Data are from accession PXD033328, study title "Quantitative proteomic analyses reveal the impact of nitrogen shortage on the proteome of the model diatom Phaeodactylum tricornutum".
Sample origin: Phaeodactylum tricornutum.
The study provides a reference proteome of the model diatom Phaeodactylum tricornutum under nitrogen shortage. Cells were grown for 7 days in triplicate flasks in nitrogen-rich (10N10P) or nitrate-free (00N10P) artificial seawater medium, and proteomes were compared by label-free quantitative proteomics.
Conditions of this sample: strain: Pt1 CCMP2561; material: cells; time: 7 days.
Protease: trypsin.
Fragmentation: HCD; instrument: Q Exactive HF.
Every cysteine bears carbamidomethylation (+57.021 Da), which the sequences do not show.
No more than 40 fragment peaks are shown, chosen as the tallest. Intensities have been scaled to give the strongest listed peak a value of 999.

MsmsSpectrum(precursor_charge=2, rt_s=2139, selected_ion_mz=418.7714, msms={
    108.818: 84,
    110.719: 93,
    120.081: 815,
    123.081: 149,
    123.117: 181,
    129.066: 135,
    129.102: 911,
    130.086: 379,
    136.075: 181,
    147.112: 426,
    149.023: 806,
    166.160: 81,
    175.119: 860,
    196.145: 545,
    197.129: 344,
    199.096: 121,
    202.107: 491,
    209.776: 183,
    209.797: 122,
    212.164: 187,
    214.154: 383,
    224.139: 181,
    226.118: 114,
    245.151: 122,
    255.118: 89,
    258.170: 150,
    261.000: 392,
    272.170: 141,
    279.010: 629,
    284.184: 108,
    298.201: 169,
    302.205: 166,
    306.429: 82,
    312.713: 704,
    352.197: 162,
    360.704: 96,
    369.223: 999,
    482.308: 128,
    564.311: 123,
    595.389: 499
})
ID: QIIIPPR (almost certain, 99%)
Modifications: none | Elemental formula: C39H69N11O9 | Precursor error: +0.3 ppm | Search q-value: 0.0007 | Observed mass: 835.528 Da | Order taken from the database: Q1-I2
Assigned peaks: y1 = 175.12, y2 = 272.17, y3 = 369.22, y4 = 482.31, y5 = 595.39, y5++ = 298.20, y3-NH3 = 352.20, b2-H2O = 224.14, a2 = 214.15